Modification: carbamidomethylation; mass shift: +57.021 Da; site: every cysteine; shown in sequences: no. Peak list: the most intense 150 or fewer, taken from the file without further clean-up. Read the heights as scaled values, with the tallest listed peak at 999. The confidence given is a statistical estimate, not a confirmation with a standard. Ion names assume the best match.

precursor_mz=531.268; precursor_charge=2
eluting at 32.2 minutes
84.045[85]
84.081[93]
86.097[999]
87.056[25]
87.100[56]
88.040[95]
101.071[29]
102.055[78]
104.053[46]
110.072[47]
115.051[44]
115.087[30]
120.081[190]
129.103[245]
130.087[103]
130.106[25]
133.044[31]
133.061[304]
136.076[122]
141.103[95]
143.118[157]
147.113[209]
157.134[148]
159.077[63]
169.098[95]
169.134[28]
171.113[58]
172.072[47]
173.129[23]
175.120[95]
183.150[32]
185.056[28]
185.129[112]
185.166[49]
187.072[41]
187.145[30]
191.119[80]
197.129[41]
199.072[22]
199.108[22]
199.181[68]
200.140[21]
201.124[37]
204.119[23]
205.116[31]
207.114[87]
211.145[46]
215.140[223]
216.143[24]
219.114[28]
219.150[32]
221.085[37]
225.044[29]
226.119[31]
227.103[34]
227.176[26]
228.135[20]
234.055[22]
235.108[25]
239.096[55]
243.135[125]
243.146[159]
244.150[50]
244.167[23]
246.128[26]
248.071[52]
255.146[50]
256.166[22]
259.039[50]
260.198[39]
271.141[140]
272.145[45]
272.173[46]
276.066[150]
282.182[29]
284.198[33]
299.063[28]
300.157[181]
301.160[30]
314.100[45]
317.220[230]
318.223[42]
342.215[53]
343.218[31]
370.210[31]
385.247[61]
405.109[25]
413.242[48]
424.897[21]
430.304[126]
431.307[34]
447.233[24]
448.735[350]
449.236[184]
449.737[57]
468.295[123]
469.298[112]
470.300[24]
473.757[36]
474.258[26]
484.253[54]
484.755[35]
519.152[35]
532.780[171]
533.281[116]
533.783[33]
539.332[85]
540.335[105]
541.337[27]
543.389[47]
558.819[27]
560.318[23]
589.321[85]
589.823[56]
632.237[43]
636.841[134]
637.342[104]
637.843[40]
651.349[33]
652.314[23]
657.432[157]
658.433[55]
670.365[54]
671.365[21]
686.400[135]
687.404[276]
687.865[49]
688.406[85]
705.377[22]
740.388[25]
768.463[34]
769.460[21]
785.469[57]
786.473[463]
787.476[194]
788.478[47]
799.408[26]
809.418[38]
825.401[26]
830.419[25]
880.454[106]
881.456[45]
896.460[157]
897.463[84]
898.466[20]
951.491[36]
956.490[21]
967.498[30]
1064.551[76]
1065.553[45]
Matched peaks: y1 at 147.113, y2 at 260.198, y3 at 317.220, y4 at 430.304, y5 at 543.389, y6 at 657.432, y7 at 786.473, y8²⁺ at 473.757, b2 at 276.066, b3 at 405.109, b4 at 519.152, b5 at 632.237, y1-H2O at 129.103, y1-NH3 at 130.087, y7-H2O at 768.463, a1 at 88.040, a2 at 248.071, internal IIG at 284.198, E-H2O immonium at 84.045, K-NH3 immonium at 84.081, L/I immonium at 86.097, N immonium at 87.056, E immonium at 102.055, C(cam) immonium at 133.044, L/I immonium iso1 at 87.100, y1-H2O iso1 at 130.106, y3 iso1 at 318.223, y4 iso1 at 431.307, y8²⁺ iso1 at 474.258, y6 iso1 at 658.433, y7-H2O iso1 at 769.460, y7 iso1 at 787.476, y7 iso2 at 788.478
Candidates, best first:
* DCENIIGIK (confident)
Modified residues: only the fixed ones; Molecular formula: C44H76N12O16S; Cleavages seen: 8 of 8; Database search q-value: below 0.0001

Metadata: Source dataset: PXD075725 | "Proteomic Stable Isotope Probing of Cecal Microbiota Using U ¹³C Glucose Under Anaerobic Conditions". Proteins were subjected to digestion with trypsin. Fragmentation was carried out by HCD, with Orbitrap Fusion Lumos as the instrument.